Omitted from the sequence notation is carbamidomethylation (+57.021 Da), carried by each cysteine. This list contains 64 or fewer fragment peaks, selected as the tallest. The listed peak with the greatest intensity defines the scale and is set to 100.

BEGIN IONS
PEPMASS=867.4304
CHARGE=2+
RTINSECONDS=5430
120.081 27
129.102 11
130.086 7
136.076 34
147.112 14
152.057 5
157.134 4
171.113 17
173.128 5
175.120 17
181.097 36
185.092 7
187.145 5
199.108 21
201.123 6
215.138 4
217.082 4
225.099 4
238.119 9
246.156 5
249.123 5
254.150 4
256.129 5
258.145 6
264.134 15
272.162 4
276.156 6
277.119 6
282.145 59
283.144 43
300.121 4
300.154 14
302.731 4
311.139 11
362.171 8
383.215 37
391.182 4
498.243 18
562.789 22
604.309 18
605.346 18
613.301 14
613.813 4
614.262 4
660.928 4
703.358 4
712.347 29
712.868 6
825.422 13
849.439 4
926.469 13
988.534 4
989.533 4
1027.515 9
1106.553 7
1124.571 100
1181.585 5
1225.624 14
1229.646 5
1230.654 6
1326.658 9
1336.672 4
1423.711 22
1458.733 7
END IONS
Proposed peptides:
1) FYPTTPTTIVDDHAR (confidence 99%)
Modifications: none | Mass error: +2.4 ppm | Matched intensity: 70% | Protein's organism: Caenorhabditis elegans | Precursor neutral mass: 1732.846 Da | Order taken from the database: F1-Y2, I9-D11
Ions assigned: 175.120 y1, 246.156 y2, 383.215 y3, 498.243 y4, 825.422 y7, 926.469 y8, 1027.515 y9, 1124.571 y10, 562.789 y10++, 1225.624 y11, 1326.658 y12, 1423.711 y13, 311.139 b2, 1106.553 y10-H2O, 604.309 y11-H2O++, 703.358 y13-H2O++, 283.144 a2, 171.113 int PT-CO, 181.097 int PT-H2O, 187.145 int TI-CO, 199.108 int PT, 215.138 int TI, 282.145 int PTT-H2O, 300.154 int PTT, 362.171 int YPT, 120.081 imm F, 136.076 imm Y

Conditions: Organisms in this study: Caenorhabditis elegans and Homo sapiens. Cleavage enzyme: trypsin. Precursors were fragmented using HCD; instrument: Q Exactive HF.